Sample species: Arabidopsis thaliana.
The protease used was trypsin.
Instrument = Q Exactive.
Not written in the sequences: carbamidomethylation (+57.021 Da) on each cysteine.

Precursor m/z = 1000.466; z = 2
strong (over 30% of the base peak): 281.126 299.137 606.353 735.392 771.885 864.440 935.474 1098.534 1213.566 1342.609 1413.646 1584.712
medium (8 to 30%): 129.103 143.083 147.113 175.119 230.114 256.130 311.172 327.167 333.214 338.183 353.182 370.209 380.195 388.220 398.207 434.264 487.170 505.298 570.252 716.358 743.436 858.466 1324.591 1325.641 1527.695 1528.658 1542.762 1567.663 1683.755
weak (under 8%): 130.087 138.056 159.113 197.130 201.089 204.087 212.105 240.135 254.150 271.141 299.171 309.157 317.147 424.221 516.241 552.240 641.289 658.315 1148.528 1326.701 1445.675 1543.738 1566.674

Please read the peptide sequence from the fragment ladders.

Converting the precursor at m/z 1000.466 (2+) to neutral mass gives 1998.917 Da.

y ladder, read from the C-terminal end, beginning with water plus a proton (19.018):
y1 147.113: +128.095 = K
y3 333.214: +186.101 = a gap (could be S + V, in either order)
y4 434.264: +101.050 = T
y5 505.298: +71.034 = A
y6 606.353: +101.055 = T
y7 735.392: +129.039 = E
y8 864.440: +129.048 = E
y9 935.474: +71.034 = A
y10 1098.534: +163.060 = Y
y11 1213.566: +115.032 = D
y12 1342.609: +129.043 = E
y13 1413.646: +71.037 = A
y14 1527.695: +114.049 = N
y15 1584.712: +57.017 = G
Whole peptide (MH+) minus the last y ion: 415.21 = a gap (residues unknown)

Beginning at a proton (1.007), read the b ions from the N-terminus:
b2 143.083: +142.076 = a mass that would fit A + A
b3 230.114: +87.031 = S
b4 317.147: +87.033 = S
b 658.315: +341.168 = a gap (residues unknown)
b 1566.674: +908.359 = a gap (residues unknown)

b 317.147 plus y 1584.712 differs from the neutral mass plus two protons by 99.07 = V

These steps get as far as {142.076}SSVGNAEDYAEETAT{186.101}K, leaving the gaps open.

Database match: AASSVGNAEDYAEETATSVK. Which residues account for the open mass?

142.076 = AA (calculated 142.074)
186.101 = SV (calculated 186.100)
Its calculated mass is 1998.902 Da, and the precursor gives 1998.917.

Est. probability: 99%
Explained peaks: y1-H2O 129.103; y1-NH3 130.087; b2 143.083; y1 147.113; int. AE 201.089; b3-H2O 212.105; b3 230.114; int. VGN 271.141; b4-H2O 299.137; b4 317.147; y3 333.214; b5-H2O 398.207; y4 434.264; y5 505.298; b7-NH3 570.252; y6 606.353; b8-NH3 641.289; b8 658.315; y7 735.392; y8 864.440; y9 935.474; y10 1098.534; y11 1213.566; y12-H2O 1324.591; y12 1342.609; y13 1413.646; y14 1527.695; b16 1566.674; y15-NH3 1567.663; y15 1584.712; y16 1683.755